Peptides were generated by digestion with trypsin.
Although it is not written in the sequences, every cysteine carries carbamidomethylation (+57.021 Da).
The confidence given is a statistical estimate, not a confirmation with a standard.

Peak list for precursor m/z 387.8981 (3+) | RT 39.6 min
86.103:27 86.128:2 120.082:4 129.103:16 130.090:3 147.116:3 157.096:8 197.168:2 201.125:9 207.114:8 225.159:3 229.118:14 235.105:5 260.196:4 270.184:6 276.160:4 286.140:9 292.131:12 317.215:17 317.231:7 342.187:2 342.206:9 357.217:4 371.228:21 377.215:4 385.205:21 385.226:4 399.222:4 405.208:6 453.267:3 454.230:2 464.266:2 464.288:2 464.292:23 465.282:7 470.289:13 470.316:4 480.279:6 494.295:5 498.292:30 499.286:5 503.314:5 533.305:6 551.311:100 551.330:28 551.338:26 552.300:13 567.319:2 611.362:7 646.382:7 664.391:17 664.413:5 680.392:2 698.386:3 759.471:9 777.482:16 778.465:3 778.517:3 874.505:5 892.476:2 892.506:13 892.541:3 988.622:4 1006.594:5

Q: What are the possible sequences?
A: GVLDLLSFGLK
Assignment confidence: 99%

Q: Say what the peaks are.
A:
260.196	y2 +LK
317.215	y3 +G
464.288	y4 +F
551.311	y5 +S
276.160	y5^2
664.413	y6 +L
777.482	y7 +L
892.506	y8 +D
157.096	b2 +GV
270.184	b3 +L
385.205	b4 +D
498.292	b5 +L
611.362	b6 +L
533.305	y5-H2O
646.382	y6-H2O
759.471	y7-H2O
874.505	y8-H2O
494.295	y9-H2O^2
480.279	b5-H2O
680.392	b7-H2O
129.103	a2
207.114	internal-SF-CO
229.118	internal-LD
235.105	internal-SF
405.208	internal-LSFG
120.082	immonium F